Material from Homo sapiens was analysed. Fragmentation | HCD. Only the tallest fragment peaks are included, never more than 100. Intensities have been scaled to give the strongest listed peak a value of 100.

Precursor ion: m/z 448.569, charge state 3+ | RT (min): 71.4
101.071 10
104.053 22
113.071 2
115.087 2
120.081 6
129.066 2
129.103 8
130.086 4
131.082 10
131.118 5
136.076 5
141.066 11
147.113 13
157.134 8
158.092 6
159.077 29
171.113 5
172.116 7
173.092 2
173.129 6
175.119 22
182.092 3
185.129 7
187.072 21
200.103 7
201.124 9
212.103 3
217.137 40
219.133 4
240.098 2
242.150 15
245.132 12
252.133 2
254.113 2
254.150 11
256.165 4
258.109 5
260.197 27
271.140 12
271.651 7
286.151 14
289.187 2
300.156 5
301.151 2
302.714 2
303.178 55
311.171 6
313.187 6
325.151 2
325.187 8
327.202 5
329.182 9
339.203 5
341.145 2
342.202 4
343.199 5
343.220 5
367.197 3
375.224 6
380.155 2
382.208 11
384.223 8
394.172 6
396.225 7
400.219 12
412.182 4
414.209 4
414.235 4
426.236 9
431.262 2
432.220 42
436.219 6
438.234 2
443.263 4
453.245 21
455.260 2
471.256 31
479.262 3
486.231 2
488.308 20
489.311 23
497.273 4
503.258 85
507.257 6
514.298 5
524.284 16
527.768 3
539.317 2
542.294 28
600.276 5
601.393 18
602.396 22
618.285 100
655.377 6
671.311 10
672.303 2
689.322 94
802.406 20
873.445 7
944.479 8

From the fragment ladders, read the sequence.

The precursor m/z of 448.569 at charge 3+ translates to a neutral mass of 1342.685 Da.

y ions in order from the C-terminus, measured from water plus a proton (19.018):
y1 175.119: +156.101 = R
y2 303.178: +128.059 = Q
y3 432.220: +129.042 = E
y4 503.258: +71.038 = A
y5 618.285: +115.027 = D
y6 689.322: +71.037 = A
y7 802.406: +113.084 = L/I
y8 873.445: +71.039 = A
y9 944.479: +71.034 = A
Delta (MH+ - last y): 399.21 = an open gap

b series from the N-terminal end, starting value H+ (1.007):
b2 159.077: +158.070 = a gap that fits A + S, or G + T (order open)
b4 400.219: +241.142 = a gap that fits L/I + Q (order open)
b5 471.256: +71.037 = A
b6 542.294: +71.038 = A
b7 655.377: +113.083 = L/I

Putting the steps together: [158.070 Da][241.142 Da]AALADAEQR. This is not a full sequence. L is written for L/I.

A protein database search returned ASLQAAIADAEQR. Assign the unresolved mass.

158.070: AS, 158.069 by calculation
241.142: LQ, 241.143 by calculation
Peptide mass: 1342.684 Da (calculated).

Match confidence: 99%
Peak assignments: 101.07: imm. Q, 131.08: a2, 141.07: b2-H2O, 157.13: AI-CO internal, 158.09: y1-NH3, 159.08: b2, 173.13: SL-CO internal, 175.12: y1, 185.13: AI internal, 187.07: AD internal, 200.10: QA internal, 201.12: SL internal, 240.10: EQ-H2O internal, 242.15: LQ internal, 252.13: y4^2+, 254.15: b3-H2O, 256.17: AAI internal, 258.11: EQ internal, 271.14: QAA internal, 286.15: y2-NH3, 300.16: IAD internal, 303.18: y2, 311.17: SLQ-H2O internal, 313.19: LQA internal, 327.20: AAIA internal, 329.18: SLQ internal, 382.21: b4-H2O, 384.22: LQAA internal, 400.22: b4, 414.21: y3-H2O, 432.22: y3, 443.26: a5, 453.25: b5-H2O, 471.26: b5, 486.23: y4-NH3, 503.26: y4, 514.30: a6, 524.28: b6-H2O, 527.77: y10-H2O^2+, 542.29: b6, 600.28: y5-H2O, 618.29: y5, 655.38: b7, 671.31: y6-H2O, 689.32: y6, 802.41: y7, 873.45: y8, 944.48: y9